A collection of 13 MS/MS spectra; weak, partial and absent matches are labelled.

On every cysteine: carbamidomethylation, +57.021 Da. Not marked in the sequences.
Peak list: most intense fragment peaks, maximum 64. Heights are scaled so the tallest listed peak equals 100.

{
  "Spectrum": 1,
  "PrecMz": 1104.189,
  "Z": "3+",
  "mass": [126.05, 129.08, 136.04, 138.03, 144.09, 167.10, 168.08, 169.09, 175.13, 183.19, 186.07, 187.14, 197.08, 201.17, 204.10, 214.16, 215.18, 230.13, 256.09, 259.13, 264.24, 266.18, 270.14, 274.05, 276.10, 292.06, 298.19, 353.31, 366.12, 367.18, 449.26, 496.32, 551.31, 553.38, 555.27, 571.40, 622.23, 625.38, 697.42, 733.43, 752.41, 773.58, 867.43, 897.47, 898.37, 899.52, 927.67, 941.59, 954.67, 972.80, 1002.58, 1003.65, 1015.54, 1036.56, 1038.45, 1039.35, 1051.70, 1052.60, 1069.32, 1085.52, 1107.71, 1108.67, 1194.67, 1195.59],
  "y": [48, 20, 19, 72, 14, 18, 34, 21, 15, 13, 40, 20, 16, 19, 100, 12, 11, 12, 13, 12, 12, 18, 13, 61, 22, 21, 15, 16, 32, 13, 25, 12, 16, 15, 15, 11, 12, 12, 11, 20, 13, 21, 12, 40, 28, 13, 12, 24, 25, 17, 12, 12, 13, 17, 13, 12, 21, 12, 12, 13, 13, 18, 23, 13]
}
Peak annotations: no ion series assigned
Top candidate: no confident match

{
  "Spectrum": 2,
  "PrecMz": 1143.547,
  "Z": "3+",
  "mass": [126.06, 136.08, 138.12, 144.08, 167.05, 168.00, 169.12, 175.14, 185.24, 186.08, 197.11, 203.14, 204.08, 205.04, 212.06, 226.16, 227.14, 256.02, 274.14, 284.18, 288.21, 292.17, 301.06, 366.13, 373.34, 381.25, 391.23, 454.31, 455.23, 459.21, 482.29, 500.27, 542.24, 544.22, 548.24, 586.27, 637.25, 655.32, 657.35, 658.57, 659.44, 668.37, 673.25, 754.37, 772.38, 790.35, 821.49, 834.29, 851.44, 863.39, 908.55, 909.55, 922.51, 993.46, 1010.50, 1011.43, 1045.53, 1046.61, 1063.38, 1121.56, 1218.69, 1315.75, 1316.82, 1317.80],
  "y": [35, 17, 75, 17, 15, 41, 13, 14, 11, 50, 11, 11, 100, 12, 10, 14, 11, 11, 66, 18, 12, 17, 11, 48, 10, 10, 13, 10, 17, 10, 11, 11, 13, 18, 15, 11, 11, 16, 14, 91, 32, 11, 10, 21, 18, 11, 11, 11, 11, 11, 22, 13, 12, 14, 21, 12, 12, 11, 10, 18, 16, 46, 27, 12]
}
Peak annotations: no ion series assigned
Top candidate: unassigned

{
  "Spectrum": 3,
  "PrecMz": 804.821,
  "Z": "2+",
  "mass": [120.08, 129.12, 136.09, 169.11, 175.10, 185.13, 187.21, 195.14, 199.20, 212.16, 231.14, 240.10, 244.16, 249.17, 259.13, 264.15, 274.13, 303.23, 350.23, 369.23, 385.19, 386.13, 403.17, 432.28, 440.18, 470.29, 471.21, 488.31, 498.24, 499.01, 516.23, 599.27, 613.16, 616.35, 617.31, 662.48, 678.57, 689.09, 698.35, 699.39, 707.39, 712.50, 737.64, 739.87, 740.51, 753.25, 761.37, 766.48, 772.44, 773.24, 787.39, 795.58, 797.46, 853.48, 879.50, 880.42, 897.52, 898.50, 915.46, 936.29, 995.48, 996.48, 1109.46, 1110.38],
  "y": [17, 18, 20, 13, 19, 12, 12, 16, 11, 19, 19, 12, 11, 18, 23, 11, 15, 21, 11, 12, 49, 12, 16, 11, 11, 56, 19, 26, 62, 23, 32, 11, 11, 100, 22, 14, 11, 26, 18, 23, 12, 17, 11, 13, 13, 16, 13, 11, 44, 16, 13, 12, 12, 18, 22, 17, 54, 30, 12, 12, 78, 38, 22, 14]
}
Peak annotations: y1 +R (175.10) | y2 +Q (303.23) | y3 +E (432.28) | y5 +PS (616.35) | y6 +T[Phospho] (797.46) | y8 +PT (995.48) | y8++ (498.24) | y12++ (740.51) | y6-H3PO4 (699.39) | y6-H3PO4++ (350.23) | y8-H3PO4 (897.52) | b2-H2O (259.13) | b4-H3PO4 (403.17) | b5-H3PO4 (516.23) | a2 (249.17) | imm. F (120.08) | y5 isotope (617.31) | y8 isotope (996.48)
Top candidate: EFGS[Phospho]LPTT[Phospho]PSEQR
Confidence in the match: high, 98%
Cleavages seen: 7 of 12
From protein: Syntaxin-7 (STX7, O15400)
Stretches of unproven order: F2-L5, P6-T7, P9-S10

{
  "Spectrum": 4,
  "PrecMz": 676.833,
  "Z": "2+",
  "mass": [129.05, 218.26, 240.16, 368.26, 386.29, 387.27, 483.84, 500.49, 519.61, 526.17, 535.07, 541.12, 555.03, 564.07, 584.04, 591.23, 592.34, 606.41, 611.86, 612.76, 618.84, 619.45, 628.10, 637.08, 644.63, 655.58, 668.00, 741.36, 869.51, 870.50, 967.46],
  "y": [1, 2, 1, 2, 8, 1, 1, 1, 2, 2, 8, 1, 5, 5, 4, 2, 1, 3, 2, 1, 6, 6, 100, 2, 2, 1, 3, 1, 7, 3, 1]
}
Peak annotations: no ion series assigned
Top candidate: none found

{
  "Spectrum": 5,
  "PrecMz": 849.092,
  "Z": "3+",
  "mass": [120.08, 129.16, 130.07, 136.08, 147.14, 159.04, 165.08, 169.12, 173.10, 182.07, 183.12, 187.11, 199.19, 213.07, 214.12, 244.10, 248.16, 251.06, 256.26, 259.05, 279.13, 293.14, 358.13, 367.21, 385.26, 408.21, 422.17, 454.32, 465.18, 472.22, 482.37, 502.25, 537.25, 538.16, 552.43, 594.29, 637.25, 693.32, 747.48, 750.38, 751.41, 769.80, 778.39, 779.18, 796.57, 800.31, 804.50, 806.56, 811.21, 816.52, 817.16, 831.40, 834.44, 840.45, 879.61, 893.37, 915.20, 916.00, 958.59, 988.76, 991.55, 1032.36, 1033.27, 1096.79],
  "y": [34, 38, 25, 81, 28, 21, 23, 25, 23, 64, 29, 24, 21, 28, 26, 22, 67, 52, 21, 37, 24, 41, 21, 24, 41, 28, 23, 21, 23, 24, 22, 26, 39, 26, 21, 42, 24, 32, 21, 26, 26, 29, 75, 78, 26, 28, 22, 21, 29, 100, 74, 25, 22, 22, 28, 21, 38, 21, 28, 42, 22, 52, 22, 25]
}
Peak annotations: y1 +K (147.14) | y2 +T (248.16) | y3++ +D (182.07) | y14++ (778.39) | y16++ +SD (879.61) | y18++ +FA (988.76) | y19++ +S (1032.36) | y20++ +E (1096.79) | b2 +TA (173.10) | y1-H2O (129.16) | b3-H3PO4 (256.26) | b4-H3PO4 (385.26) | b4-H2O (465.18) | b5-H3PO4 (472.22) | y17++ or b16++ (915.20) | imm. F (120.08) | imm. Y (136.08)
Top candidate: TAT[Phospho]ESFASDPILYRPVAVALDTK
Confidence in the match: medium, 80%
Close rivals: T[Phospho]ATESFASDPILYRPVAVALDTK (very low, 10%)
The site of the modification is ambiguous.
From protein: Pyruvate kinase PKM (PKM, P14618)

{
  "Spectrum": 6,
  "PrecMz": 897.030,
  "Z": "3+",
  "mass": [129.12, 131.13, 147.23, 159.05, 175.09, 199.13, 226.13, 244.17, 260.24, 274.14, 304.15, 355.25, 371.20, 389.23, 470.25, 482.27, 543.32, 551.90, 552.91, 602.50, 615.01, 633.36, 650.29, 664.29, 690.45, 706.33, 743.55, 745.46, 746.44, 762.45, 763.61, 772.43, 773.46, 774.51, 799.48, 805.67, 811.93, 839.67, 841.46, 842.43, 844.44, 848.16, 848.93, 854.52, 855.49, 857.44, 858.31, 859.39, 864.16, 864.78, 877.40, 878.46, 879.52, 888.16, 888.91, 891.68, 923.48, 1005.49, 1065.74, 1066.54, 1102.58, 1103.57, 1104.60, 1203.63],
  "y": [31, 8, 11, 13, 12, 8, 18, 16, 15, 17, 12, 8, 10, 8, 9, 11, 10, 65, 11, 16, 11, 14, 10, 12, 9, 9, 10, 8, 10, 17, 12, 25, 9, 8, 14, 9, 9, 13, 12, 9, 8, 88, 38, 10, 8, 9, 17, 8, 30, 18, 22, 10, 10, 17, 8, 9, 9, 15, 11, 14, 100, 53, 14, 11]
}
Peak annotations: y1 +R (175.09) | y2 +E (304.15) | y5 +TVE (633.36) | y6 +E (762.45) | y7 +D (877.40) | y8 +Q (1005.49) | y9 +P (1102.58) | y9++ (551.90) | y10 +T (1203.63) | y10++ (602.50) | b2 +SA (159.05) | b3 +D (274.14) | a2 (131.13) | b16-H3PO4++ or y6-NH3 (745.46) | precursor-H3PO4+++ (864.78) | y7 isotope (878.46) | y9 isotope (1103.57)
Top candidate: SADAGS[Phospho]QKDSDDSAATPQDETVEER
Confidence in the match: low, 55%
Close rivals: SADAGSQKDS[Phospho]DDSAATPQDETVEER (very low, 25%); SADAGSQKDSDDS[Phospho]AATPQDETVEER (very low, 15%)
The site of the modification is ambiguous.
From protein: Triple functional domain protein (TRIO, O75962)

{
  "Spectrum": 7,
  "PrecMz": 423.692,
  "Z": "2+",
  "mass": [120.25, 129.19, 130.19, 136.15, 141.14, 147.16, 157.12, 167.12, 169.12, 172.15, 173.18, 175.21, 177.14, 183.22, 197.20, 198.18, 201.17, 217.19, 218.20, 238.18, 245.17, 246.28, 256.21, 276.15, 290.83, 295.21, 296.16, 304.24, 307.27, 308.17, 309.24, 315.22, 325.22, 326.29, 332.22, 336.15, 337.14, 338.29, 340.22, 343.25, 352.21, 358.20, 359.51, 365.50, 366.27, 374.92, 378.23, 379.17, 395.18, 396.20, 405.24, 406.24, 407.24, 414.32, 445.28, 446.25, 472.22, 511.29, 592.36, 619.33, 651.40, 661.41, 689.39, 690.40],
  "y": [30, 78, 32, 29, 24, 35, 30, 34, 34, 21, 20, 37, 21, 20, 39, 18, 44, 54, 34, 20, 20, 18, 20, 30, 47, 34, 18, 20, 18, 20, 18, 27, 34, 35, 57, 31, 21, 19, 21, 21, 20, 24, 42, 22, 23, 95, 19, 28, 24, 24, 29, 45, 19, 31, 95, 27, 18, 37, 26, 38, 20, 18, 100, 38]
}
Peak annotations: y1 +K (147.16) | y3 +NA (332.22) | y4 +L (445.28) | y5 +F (592.36) | y6++ +S (340.22) | y1-H2O (129.19) | y3-NH3 (315.22) | y6-H2O (661.41) | b2-H3PO4 (157.12) | b3-H3PO4 (304.24) | precursor-H3PO4++ (374.92) | imm. F (120.25) | y4 isotope (446.25)
Top candidate: S[Phospho]SFLNAK
Confidence in the match: medium, 65%
Close rivals: SS[Phospho]FLNAK (very low, 35%)
The site of the modification is ambiguous.
From protein: Rap guanine nucleotide exchange factor 2 (RAPGEF2, Q9Y4G8)

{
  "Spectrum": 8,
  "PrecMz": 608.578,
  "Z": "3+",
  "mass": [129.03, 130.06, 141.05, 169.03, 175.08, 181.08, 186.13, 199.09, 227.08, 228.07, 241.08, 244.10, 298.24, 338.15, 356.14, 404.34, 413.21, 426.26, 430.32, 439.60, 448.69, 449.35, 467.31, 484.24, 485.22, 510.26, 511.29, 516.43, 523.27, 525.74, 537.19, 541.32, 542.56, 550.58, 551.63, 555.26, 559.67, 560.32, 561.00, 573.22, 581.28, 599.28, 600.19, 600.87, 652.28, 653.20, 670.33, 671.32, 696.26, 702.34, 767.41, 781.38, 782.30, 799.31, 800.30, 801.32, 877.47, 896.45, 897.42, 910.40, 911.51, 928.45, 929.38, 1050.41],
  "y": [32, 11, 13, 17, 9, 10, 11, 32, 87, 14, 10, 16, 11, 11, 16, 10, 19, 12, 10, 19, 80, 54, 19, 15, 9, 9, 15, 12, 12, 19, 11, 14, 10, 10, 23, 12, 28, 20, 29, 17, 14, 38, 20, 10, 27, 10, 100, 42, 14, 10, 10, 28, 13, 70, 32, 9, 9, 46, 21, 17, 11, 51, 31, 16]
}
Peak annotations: y1 +R (175.08) | y4 +CS[Phospho]P (599.28) | y5 +P (696.26) | y6 +A (767.41) | y16++ (799.31) | b2 +EP (227.08) | b6 (537.19) | y4-H2O (581.28) | y8-H2O (877.47) | a2 (199.09) | y4 isotope (600.19)
Top candidate: EPPAAAPS[Phospho]AGGAAPCS[Phospho]PR
Confidence in the match: high, 98%
Cleavages seen: 6 of 17
From protein: Ankyrin repeat domain-containing protein SOWAHB (SOWAHB, A6NEL2)
Stretches of unproven order: E1-P2, P3-A6, P7-A12, C15-P17

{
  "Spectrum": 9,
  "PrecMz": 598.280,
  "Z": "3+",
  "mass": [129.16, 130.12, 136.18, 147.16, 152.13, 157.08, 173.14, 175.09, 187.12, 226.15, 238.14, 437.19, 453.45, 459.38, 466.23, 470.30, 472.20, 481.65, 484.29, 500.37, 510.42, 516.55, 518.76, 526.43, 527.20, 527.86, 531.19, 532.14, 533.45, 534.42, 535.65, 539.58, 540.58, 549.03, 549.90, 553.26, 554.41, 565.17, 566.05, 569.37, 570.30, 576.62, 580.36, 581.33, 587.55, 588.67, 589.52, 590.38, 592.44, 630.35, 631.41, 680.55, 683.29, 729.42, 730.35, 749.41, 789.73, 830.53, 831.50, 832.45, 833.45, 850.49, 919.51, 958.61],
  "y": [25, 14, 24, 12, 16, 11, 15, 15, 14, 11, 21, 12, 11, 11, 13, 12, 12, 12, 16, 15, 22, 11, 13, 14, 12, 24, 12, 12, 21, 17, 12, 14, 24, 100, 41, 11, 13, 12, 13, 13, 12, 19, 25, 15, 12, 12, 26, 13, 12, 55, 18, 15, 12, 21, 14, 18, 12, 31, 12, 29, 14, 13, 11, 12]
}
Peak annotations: no ion series assigned
Top candidate: no confident match

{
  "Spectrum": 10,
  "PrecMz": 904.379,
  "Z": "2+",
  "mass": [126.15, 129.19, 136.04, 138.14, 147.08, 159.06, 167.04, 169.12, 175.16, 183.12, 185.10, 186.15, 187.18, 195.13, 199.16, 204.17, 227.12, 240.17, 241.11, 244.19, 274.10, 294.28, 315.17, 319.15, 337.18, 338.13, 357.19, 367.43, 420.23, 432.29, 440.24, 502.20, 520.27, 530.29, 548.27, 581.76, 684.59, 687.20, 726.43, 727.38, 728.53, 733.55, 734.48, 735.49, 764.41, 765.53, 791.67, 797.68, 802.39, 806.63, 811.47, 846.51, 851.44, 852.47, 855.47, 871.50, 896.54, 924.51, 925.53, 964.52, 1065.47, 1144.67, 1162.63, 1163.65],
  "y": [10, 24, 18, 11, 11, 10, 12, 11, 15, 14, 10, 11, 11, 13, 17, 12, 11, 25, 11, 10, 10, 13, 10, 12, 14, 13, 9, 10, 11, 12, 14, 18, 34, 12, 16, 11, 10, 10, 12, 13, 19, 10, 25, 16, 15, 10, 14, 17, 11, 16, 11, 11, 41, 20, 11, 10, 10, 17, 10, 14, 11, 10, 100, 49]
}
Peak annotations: y1 +R (175.16) | y7 (764.41) | y8 +S (851.44) | y9 +I (964.52) | y10 +T (1065.47) | y11 +P (1162.63) | y14-H3PO4++ (728.53) | b5-H3PO4 (548.27) | a2 (227.12) | precursor-H3PO4++ (855.47) | y8 isotope (852.47) | y11 isotope (1163.65)
Top candidate: S[Phospho]ST[Phospho]PLPTISSSAENTR
Confidence in the match: low, 45%
Close rivals: SS[Phospho]T[Phospho]PLPTISSSAENTR (low, 45%); S[Phospho]S[Phospho]TPLPTISSSAENTR (very low, 10%)
The site of the modification is ambiguous.
From protein: Lamina-associated polypeptide 2, isoform alpha (TMPO, P42166)

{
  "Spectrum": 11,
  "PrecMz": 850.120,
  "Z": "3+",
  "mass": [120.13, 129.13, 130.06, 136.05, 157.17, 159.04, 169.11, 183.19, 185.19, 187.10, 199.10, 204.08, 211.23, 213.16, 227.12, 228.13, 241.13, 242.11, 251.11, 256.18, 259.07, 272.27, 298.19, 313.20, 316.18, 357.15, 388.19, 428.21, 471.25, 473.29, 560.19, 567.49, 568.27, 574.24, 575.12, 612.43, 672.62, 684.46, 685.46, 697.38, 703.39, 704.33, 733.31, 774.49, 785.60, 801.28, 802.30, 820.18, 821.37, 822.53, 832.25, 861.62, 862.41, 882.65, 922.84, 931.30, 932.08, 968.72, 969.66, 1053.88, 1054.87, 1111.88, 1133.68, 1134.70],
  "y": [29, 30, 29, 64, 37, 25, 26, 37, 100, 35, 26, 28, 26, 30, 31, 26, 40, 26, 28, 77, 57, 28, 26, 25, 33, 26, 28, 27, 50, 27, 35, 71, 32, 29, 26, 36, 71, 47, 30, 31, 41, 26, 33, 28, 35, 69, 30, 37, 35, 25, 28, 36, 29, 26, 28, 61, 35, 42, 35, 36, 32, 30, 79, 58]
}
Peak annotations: no ion series assigned
Top candidate: no peptide assigned

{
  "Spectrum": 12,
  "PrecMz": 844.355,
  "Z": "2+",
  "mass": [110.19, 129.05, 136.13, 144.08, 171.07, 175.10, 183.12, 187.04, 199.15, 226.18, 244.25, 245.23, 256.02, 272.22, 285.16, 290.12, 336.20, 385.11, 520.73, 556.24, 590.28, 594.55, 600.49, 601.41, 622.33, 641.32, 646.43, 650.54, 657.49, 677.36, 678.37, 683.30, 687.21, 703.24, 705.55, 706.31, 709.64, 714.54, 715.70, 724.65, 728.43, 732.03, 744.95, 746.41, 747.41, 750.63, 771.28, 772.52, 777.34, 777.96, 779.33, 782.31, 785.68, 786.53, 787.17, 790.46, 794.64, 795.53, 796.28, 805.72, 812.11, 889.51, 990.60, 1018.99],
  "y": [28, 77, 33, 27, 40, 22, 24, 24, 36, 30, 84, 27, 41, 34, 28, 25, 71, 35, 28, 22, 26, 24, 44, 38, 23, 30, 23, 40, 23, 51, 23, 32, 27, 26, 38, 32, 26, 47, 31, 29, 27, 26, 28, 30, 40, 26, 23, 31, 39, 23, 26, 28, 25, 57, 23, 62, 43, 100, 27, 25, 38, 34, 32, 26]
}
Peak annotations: y2 +PK (244.25) | y6 (590.28) | y7 +S (677.36) | y8 +L (790.46) | y9 +V (889.51) | y10 +T (990.60) | y2-H2O (226.18) | y12-H2O++ (594.55) | b2-H3PO4 (199.15) | b3-H2O (336.20) | b4-H3PO4 (385.11) | b7-NH3 (782.31) | a7 (771.28) | precursor-H3PO4++ (795.53) | y7 isotope (678.37)
Top candidate: S[Phospho]EGESQTVLSSGSDPK
Confidence in the match: fairly high, 85%
Close rivals: SEGES[Phospho]QTVLSSGSDPK (very low, 10%)
The site of the modification is ambiguous.
Cleavages seen: 6 of 15
From protein: Nuclear receptor-binding protein (NRBP1, Q9UHY1)
Stretches of unproven order: S1-Q6, S11-D14, P15-K16

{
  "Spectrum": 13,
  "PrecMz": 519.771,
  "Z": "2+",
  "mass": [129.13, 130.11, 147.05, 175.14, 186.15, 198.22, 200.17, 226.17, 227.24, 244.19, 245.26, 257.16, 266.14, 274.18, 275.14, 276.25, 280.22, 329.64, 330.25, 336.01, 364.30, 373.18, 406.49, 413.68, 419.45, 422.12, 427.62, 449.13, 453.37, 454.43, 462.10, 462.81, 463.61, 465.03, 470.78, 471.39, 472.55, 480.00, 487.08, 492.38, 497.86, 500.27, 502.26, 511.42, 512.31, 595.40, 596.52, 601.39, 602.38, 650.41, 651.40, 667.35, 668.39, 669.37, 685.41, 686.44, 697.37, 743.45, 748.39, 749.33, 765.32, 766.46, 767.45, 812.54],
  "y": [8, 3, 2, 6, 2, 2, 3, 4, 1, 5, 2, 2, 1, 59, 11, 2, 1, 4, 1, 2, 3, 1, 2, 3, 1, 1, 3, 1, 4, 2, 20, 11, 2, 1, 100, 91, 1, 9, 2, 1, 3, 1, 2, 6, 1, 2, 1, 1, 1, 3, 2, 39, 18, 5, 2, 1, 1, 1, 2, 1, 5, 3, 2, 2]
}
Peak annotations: y1 +R (175.14) | y2 +V (274.18) | y8++ (462.81) | b7 (765.32) | b7-H3PO4 (667.35) | precursor-H3PO4++ (470.78) | b7-H3PO4 isotope (668.39)
Top candidate: NT[Phospho]LISGVVR
Confidence in the match: fairly high, 90%
Cleavages seen: 3 of 8
Stretches of unproven order: T2-V7

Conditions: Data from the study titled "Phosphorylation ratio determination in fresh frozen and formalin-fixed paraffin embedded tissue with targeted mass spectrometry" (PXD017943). Origin (species): Homo sapiens. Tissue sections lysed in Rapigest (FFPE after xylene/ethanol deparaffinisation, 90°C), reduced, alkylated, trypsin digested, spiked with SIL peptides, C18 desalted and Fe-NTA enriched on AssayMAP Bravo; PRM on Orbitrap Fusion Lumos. MS used: Orbitrap Fusion Lumos. MS2 resolution: low (0.5 m/z tolerance).